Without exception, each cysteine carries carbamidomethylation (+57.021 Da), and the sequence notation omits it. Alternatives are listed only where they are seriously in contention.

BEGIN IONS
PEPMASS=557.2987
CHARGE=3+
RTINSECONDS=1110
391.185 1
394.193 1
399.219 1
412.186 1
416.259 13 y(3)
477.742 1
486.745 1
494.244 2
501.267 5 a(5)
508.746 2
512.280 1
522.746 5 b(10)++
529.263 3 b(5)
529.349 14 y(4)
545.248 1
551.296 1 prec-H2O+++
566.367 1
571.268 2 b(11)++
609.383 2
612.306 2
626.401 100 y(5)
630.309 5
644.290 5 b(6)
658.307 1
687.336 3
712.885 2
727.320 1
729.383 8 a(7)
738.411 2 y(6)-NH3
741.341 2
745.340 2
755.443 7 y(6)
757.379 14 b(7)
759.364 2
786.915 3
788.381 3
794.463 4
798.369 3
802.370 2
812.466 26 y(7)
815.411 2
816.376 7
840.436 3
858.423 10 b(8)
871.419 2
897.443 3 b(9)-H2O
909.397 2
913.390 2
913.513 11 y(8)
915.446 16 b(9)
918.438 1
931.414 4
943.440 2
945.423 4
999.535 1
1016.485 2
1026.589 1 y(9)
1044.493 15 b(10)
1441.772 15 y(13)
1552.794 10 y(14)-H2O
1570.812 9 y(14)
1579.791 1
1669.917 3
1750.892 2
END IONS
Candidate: VEGKDDITGEPLIQR - very high
Chemical formula: C71H120N20O26
Monoisotopic mass: 1668.8683 Da
Precursor mass error: +3.6 ppm
Backbone bonds with an ion: 10 of 14
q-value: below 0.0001
Measured neutral mass: 1668.874 Da
Order not fixed by the main ion series: G3-D5, I13-R15

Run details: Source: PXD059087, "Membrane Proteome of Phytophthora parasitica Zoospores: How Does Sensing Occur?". Species of origin: Phytophthora nicotianae. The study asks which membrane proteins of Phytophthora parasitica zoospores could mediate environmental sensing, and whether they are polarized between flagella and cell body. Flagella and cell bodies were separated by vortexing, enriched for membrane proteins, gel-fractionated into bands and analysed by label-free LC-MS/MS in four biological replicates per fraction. Sample details: material: zoospore flagella membrane fraction; time: zoospore stage; medium: V8 liquid medium, then 2% water agar for 7 days, zoospores released in water; extract: membrane-enriched (Mem-PER), SDS-PAGE gel band in-gel tryptic digest. The proteins had been digested by trypsin. Acquisition was done on timsTOF Pro.